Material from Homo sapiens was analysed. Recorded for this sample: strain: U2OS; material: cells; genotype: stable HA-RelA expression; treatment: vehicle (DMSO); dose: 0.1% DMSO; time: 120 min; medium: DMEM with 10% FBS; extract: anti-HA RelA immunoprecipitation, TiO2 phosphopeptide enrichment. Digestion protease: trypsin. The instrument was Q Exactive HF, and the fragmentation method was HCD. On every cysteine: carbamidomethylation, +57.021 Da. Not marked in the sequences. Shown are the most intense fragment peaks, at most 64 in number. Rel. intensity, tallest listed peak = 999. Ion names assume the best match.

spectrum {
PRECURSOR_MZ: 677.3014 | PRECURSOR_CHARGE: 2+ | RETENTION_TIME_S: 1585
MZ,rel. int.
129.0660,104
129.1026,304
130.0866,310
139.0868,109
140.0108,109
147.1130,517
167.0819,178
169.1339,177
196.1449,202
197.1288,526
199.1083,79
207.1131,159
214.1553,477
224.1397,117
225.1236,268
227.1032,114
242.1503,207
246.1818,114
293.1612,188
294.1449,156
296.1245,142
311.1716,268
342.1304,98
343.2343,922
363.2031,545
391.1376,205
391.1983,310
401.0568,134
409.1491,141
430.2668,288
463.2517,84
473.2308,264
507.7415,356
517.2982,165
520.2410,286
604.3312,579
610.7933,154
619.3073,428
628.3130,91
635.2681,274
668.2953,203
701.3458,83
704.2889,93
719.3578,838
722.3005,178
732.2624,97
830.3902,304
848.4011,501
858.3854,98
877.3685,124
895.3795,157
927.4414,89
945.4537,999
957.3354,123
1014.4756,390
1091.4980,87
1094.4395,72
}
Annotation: y1 +K (147.11), y2 +V (246.18), y3 +P (343.23), y4 +S (430.27), y5 +S (517.30), y6 +S (604.33), y7 +D (719.36), y8 +E (848.40), y9 +P (945.45), y9(2+) (473.23), b2 +QL (242.15), b3 +S[+79.9663] (409.15), y1-H2O (129.10), y1-NH3 (130.09), y7-H2O (701.35), y8-H2O (830.39), y9-H2O (927.44), y10-H3PO4 (1014.48), y10-H2O (1094.44), y10-H3PO4(2+) (507.74), b2-H2O (224.14), b2-NH3 (225.12), b3-H3PO4 (311.17), b3-H2O (391.14), b6-H2O (732.26), a2 (214.16), parent-H3PO4(2+) (628.31), parent-H2O(2+) (668.30), internal PV-CO (169.13), internal PV (197.13), internal PE-CO (199.11), internal PE (227.10), internal PED (342.13)
Possible peptides:
  QLS[+79.9663]PEDSSSPVK	very high, 99%
Modified residues: phosphorylation on S3 | Formula: C53H89N14O25P | Calculated mass: 1352.5861 Da | Mass error: +1.6 ppm | Intensity explained: 70% | Bonds covered: 10 of 11 | Precursor neutral mass: 1352.588 Da | Order taken from the database: Q1-L2